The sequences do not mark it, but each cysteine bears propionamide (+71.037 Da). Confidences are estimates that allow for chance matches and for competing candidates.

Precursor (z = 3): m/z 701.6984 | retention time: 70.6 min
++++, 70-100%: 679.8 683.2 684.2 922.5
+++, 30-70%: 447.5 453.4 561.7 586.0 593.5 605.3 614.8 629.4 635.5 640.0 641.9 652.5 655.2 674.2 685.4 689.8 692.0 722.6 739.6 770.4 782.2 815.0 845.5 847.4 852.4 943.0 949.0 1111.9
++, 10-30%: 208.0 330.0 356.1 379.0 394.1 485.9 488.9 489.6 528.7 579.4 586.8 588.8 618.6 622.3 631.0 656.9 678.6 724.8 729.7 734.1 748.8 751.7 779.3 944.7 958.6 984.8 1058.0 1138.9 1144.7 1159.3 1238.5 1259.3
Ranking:
- EMSQAIKEPIEIEASGSKR, probability 99%
Modified residues: none
Molecular formula: C88H151N25O32S
Calculated monoisotopic mass: 2102.0678 Da
Error: +2.7 ppm
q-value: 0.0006
From protein: Cytochrome c3 family protein (Defa_21250, A0ABQ0EAE4)
Residues: 26-44
Organism: Desulfovibrio falkowii
Measured neutral mass: 2102.073 Da
Residues the ladder does not order: E1-M2, Q4-A5, K7-I10, A14-R19
Interpreted peaks:
605.3  y_6
734.1  y_7
847.4  y_8
488.9  y_9^2+
722.6  y_13^2+
779.3  y_14^2+
586.0  y_16^3+
922.5  y_17^2+
330.0  b_3-H2O
1238.5  b_11-H2O

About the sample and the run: Sample species: Desulfovibrio falkowii. Tests whether Desulfovibrio desulfuricans strain G11 fixes CO2 through the reductive glycine pathway. Label-free proteomes of cells grown autotrophically (H2/CO2/sulphate) were compared with cells grown heterotrophically with added acetate (acetate/H2/CO2/sulphate), in biological replicates; only two heterotrophic runs are in this set. The proteins underwent trypsin digestion. Recorded with CID fragmentation (instrument: LTQ Orbitrap). Fragment tolerance: 0.5 m/z.